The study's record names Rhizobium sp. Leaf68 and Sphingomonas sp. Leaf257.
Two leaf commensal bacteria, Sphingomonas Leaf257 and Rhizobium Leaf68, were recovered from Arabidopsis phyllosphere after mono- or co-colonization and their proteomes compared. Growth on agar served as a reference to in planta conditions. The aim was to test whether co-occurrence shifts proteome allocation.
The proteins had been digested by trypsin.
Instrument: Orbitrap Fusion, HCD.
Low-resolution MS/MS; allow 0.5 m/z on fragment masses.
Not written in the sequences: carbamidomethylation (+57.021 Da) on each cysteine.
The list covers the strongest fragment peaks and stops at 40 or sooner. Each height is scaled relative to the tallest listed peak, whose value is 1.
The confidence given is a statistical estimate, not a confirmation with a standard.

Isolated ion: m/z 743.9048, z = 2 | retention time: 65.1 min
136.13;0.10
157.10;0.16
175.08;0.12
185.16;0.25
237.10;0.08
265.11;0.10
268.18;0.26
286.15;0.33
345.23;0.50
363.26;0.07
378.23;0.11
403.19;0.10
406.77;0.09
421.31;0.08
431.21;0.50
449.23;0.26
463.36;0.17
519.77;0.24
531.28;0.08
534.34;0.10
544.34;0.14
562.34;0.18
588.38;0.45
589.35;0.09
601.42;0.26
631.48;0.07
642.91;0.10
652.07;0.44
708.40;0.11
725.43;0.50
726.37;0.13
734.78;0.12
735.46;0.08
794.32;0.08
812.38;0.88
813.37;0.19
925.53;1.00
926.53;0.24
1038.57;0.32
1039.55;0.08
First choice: ALTYILSHGADGLR - near certain
Modified residues: none
Monoisotopic mass: 1485.7940 Da
Error: +0.7 ppm
Explained intensity: 94%
Bond coverage: 10 of 13
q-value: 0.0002
Measured neutral mass: 1485.795 Da
Order taken from the database: A1-L2, A10-D11, G12-L13
Labelled peaks:
- 175.08: y1
- 345.23: y3
- 531.28: y5
- 588.38: y6
- 725.43: y7
- 363.26: y7++
- 812.38: y8
- 406.77: y8++
- 925.53: y9
- 463.36: y9++
- 1038.57: y10
- 519.77: y10++
- 601.42: y11++
- 652.07: y12++
- 185.16: b2
- 286.15: b3
- 449.23: b4
- 562.34: b5
- 794.32: y8-H2O
- 642.91: y12-H2O++
- 268.18: b3-H2O
- 431.21: b4-H2O
- 544.34: b5-H2O
- 421.31: a4
- 534.34: a5
- 157.10: a2 or y1-H2O
- 708.40: y7-NH3 or y13++
- 734.78: precursor-H2O++
- 136.13: Y immonium
- 589.35: y6 isotope
- 726.37: y7 isotope
- 813.37: y8 isotope
- 926.53: y9 isotope
- 1039.55: y10 isotope